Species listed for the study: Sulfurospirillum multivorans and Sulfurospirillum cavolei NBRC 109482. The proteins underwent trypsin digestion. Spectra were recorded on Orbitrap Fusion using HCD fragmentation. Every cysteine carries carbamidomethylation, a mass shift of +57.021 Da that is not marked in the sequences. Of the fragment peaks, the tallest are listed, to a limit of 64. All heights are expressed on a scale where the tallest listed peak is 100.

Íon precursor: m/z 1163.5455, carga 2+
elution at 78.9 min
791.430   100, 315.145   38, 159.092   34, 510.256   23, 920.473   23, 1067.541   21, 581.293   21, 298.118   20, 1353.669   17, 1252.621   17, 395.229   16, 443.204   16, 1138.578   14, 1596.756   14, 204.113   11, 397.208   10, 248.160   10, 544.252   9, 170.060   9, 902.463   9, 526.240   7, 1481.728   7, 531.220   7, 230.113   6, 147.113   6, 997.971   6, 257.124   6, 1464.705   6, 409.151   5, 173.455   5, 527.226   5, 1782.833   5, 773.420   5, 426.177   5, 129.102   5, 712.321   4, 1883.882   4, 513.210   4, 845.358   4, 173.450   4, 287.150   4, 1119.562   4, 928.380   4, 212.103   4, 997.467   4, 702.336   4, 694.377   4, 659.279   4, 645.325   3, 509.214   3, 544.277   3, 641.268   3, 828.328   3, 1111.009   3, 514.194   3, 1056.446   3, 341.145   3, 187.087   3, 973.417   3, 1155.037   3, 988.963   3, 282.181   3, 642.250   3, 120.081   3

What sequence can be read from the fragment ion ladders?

For precursor m/z 1163.5455 and charge 2+: neutral mass 2325.076 Da.

The y ladder begins at 19.018 (water plus a proton) and is read from the C-terminus:
y1 147.113: +128.095 = K
y2 248.160: +101.047 = T
y3 395.229: +147.069 = F
y4 510.256: +115.027 = D
y5 581.293: +71.037 = A
y6 694.377: +113.084 = L/I
y7 791.430: +97.053 = P
y8 920.473: +129.043 = E
y9 1067.541: +147.068 = F
y10 1138.578: +71.037 = A
y11 1252.621: +114.043 = N
y12 1353.669: +101.048 = T
y13 1481.728: +128.059 = Q
y14 1596.756: +115.028 = D
y15 1782.833: +186.077 = W
y16 1883.882: +101.049 = T
Final y -> MH+: 442.20 = a gap that this step does not resolve

b ions, from the N-terminus, starting at a proton (1.007):
b2 315.145: +314.138 = a gap that could be Q + W
b3 443.204: +128.059 = Q
b4 544.252: +101.048 = T
b6 845.358: +301.106 = a gap that could be D + W
b7 973.417: +128.059 = Q

The steps fix [gap 314.138]QTWDQTNAFEPLADFTK, where a mass stands for residues that they leave open. Any L could be I.

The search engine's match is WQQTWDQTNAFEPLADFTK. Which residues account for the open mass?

WQ accounts for the 314.138 gap (calc. 314.138).
Peptide mass: 2325.070 Da (calculated).

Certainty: almost certain, 99%
Peaks accounted for: 120.081 [immonium F]; 129.102 [y1-H2O]; 147.113 [y1]; 159.092 [immonium W]; 212.103 [int(QT-H2O)]; 230.113 [int(QT)]; 248.160 [y2]; 257.124 [int(QQ)]; 282.181 [int(PLA)]; 287.150 [a2]; 298.118 [b2-NH3]; 315.145 [b2]; 395.229 [y3]; 397.208 [int(PLAD)]; 426.177 [b3-NH3]; 443.204 [b3]; 510.256 [y4]; 526.240 [b4-H2O]; 527.226 [b4-NH3]; 531.220 [int(QTWD)]; 544.252 [b4]; 544.277 [int(PLADF)]; 581.293 [y5]; 645.325 [int(PLADFT)]; 694.377 [y6]; 712.321 [b5-H2O]; 773.420 [y7-H2O]; 791.430 [y7]; 828.328 [b6-NH3]; 845.358 [b6]; 902.463 [y8-H2O]; 920.473 [y8]; 973.417 [b7]; 997.467 [y17-H2O^2]; 997.971 [y17-H2O^2 isotope]; 1056.446 [b8-H2O]; 1067.541 [y9]; 1138.578 [y10]; 1155.037 [precursor-NH3^2]; 1252.621 [y11]; 1353.669 [y12]; 1464.705 [y13-NH3]; 1481.728 [y13]; 1596.756 [y14]; 1782.833 [y15]; 1883.882 [y16]